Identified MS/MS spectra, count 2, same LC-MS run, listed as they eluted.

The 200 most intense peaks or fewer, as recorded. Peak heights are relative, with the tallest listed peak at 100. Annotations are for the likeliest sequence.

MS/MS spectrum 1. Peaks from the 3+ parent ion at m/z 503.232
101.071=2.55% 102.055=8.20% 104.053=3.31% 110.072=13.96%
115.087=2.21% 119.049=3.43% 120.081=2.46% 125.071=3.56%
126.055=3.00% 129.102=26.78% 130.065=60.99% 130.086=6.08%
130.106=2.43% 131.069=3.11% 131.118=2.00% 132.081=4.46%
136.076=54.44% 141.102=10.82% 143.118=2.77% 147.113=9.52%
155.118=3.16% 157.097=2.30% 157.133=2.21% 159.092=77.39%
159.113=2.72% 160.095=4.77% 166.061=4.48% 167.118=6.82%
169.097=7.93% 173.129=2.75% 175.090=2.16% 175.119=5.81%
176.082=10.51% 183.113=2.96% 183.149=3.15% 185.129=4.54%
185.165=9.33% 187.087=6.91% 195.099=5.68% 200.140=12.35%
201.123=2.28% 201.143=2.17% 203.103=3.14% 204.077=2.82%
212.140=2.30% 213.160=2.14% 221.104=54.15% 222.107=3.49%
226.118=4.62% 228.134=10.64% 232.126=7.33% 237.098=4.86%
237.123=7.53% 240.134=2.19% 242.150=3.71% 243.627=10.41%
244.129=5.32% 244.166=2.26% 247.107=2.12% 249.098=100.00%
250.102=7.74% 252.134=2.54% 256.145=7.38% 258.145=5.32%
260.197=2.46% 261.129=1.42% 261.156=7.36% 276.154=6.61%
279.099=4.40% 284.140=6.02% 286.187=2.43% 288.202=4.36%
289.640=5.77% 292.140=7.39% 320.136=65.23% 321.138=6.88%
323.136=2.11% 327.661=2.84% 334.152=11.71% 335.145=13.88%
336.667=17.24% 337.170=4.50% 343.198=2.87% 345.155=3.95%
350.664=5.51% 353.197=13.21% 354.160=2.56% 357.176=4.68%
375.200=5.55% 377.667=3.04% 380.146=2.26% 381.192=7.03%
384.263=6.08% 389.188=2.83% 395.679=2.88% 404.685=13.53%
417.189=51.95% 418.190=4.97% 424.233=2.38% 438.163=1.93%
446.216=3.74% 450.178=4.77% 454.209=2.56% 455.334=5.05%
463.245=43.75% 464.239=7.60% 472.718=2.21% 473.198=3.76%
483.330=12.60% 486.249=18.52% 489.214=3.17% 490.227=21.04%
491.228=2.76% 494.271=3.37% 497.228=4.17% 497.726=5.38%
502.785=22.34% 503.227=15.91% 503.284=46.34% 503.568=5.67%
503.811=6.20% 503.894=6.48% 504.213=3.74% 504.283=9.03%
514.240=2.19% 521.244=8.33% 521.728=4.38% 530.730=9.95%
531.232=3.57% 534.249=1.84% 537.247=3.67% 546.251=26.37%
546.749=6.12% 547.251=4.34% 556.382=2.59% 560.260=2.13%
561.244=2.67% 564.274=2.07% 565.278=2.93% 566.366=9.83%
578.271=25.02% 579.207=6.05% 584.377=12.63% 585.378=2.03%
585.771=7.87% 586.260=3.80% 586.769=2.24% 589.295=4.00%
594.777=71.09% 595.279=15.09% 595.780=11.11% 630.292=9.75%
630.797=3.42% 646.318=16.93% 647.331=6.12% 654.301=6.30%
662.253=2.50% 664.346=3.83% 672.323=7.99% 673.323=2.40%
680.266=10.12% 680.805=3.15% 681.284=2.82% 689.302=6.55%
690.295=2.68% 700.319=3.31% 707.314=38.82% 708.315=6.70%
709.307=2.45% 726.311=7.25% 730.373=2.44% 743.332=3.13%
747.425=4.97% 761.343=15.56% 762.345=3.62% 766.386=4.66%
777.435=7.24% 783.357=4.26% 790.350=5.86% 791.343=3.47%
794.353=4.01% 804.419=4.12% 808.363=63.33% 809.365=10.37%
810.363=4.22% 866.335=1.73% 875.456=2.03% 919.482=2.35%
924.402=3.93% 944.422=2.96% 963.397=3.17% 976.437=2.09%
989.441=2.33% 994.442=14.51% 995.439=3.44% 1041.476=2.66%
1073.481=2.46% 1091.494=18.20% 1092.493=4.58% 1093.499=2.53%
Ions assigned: 101.07 [imm Q], 102.06 [imm E], 110.07 [imm H], 129.10 [y1-H2O], 130.09 [y1-NH3], 130.11 [y1-H2O+i], 141.10 [internal-AP-CO], 147.11 [y1], 159.09 [imm W], 160.10 [imm W+i], 169.10 [internal-AP], 221.10 [a2], 222.11 [a2+i], 232.13 [y3(2+)], 249.10 [b2], 250.10 [b2+i], 256.15 [internal-PW-CO], 284.14 [internal-PW], 286.19 [y2-NH3], 289.64 [y4(2+)], 292.14 [a3], 320.14 [b3], 321.14 [b3+i], 345.16 [y5-H2O(2+)], 350.66 [b6(2+)], 354.16 [y5(2+)], 381.19 [internal-PPW], 395.68 [y6-H2O(2+)], 404.69 [y6(2+)], 417.19 [b4], 418.19 [b4+i], 446.22 [y3-NH3], 463.25 [y3], 486.25 [a5], 489.21 [y7-NH3(2+)], 497.23 [prec-H2O(3+)], 497.73 [y7(2+)], 503.23 [prec(3+)], 514.24 [b5], 537.25 [y8-H2O(2+)], 546.25 [y8(2+)], 546.75 [y8(2+)+i], 547.25 [y8(2+)+2i], 560.26 [y4-H2O], 561.24 [y4-NH3], 578.27 [y4], 585.77 [y9-H2O(2+)], 586.26 [y9-NH3(2+)], 594.78 [y9(2+)], 595.28 [y9(2+)+i], 595.78 [y9(2+)+2i], 630.29 [y10(2+)], 630.80 [y10(2+)+i], 672.32 [a6], 673.32 [a6+i], 681.28 [b11(2+)], 689.30 [y5-H2O], 690.30 [y5-NH3], 700.32 [b6], 707.31 [y5], 708.32 [y5+i], 726.31 [internal-PPWTED], 783.36 [b7-H2O], 790.35 [y6-H2O], 791.34 [y6-NH3], 808.36 [y6], 809.37 [y6+i], 810.36 [y6+2i], 976.44 [y7-H2O], 994.44 [y7], 995.44 [y7+i], 1073.48 [y8-H2O], 1091.49 [y8], 1092.49 [y8+i], 1093.50 [y8+2i]
Candidate: [Gln->pyro-Glu]-QHAPPWTEDC[Carbamidomethyl]RK - 99%
Source protein: Acid ceramidase (ASAH1, Q13510)

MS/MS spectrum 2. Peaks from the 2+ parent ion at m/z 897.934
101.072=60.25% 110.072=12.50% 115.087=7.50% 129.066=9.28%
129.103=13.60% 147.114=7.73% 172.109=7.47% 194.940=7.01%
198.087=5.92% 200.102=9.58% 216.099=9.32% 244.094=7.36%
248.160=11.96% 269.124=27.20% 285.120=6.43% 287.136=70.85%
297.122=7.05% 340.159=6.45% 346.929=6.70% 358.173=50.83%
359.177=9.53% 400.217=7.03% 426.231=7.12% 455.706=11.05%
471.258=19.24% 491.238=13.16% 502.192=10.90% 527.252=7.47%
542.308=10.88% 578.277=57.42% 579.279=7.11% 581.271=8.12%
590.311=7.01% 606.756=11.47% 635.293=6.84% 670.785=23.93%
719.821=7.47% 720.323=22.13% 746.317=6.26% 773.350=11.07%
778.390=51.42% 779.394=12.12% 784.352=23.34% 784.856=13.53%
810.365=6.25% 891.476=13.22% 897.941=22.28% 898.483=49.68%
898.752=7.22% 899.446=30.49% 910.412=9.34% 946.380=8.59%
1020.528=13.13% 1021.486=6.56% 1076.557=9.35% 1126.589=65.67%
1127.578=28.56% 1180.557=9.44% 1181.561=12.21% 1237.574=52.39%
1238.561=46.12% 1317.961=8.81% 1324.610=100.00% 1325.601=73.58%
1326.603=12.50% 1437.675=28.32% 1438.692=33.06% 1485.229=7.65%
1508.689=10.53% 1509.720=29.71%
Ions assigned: 101.07 [imm Q], 129.10 [y1-H2O], 147.11 [y1], 172.11 [internal-QA-CO], 198.09 [internal-SQ-H2O], 200.10 [internal-QA], 216.10 [internal-SQ], 244.09 [internal-NE], 248.16 [y2], 269.12 [b3-H2O], 287.14 [b3], 340.16 [b4-H2O], 358.17 [b4], 359.18 [b4+i], 400.22 [internal-SQAL], 471.26 [b5], 491.24 [y4], 578.28 [y5], 579.28 [y5+i], 778.39 [y7], 779.39 [y7+i], 891.48 [y8], 1020.53 [y9], 1180.56 [y10], 1181.56 [y10+i], 1237.57 [y11], 1324.61 [y12], 1437.68 [y13]
Candidate: ASQALSGC[Carbamidomethyl]EISISNETK - 99%
Source protein: Dolichyl-diphosphooligosaccharide--protein glycosyltransferase subunit 2 (RPN2, P04844)

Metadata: The sample originates from Homo sapiens. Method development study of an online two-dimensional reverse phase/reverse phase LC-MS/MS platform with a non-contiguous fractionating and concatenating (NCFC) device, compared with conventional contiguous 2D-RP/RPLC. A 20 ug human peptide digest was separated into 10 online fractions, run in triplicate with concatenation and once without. The sample: fraction: 10. Fragmentation | HCD.